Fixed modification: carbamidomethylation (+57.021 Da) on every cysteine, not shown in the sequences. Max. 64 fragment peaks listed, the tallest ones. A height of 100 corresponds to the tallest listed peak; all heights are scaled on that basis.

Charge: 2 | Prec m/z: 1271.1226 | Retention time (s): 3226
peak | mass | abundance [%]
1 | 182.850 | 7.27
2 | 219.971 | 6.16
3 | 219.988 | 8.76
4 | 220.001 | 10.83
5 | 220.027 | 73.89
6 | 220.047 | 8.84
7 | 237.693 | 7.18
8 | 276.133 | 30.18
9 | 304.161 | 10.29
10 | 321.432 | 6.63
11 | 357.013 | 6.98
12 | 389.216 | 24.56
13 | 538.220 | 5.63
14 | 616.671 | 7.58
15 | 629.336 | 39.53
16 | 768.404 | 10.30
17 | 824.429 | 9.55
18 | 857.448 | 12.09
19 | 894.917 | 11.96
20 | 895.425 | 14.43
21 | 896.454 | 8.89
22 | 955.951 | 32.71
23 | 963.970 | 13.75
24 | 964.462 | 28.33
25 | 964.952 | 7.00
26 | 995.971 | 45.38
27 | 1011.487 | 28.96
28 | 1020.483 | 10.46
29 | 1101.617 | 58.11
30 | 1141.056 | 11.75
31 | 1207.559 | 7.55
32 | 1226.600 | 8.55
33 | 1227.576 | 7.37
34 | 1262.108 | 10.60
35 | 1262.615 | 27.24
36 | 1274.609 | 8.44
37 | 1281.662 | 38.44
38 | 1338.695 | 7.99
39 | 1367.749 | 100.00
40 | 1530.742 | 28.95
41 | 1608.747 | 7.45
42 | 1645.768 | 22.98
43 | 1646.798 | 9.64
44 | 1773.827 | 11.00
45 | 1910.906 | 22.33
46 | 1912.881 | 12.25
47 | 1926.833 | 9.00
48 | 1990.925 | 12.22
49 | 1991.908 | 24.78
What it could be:
1) FQIIEHQDGTCELIIDRPDNK	confident, 99%
Molecular formula: C109H173N31O37S
Error: -0.9 ppm
Intensity explained: 37%
Cleavages seen: 10 of 20
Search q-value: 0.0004
Source protein: Stretchin-Mlck, isoform R (Strn-Mlck, A1ZA73)
Taxon: Drosophila melanogaster
Stretches of unproven order: F1-Q2, G9-I14, I15-D16, R17-D19, N20-K21
Annotation: 276.133 = b(2), 389.216 = b(3), 629.336 = y(5), 768.404 = b(6), 857.448 = y(7), 896.454 = b(7), 955.951 = y(16)++, 1011.487 = b(8), 1020.483 = y(17)++, 1141.056 = b(19)++, 1262.108 = parent-H2O++, 1262.615 = parent-NH3++, 1530.742 = y(13), 1645.768 = y(14), 1773.827 = y(15), 1910.906 = y(16), 1912.881 = b(16)

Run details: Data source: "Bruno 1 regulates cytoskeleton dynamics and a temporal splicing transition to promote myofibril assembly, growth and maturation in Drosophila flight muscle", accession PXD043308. The specimen is from Drosophila melanogaster. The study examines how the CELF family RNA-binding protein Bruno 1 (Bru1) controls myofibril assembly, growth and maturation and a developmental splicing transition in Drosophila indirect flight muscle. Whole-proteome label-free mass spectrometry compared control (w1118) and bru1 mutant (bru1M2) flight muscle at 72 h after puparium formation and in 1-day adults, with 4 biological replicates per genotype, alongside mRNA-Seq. Recorded for this sample: material: flight muscle. The peptides result from digestion with trypsin. Instrument: Q Exactive HF, HCD.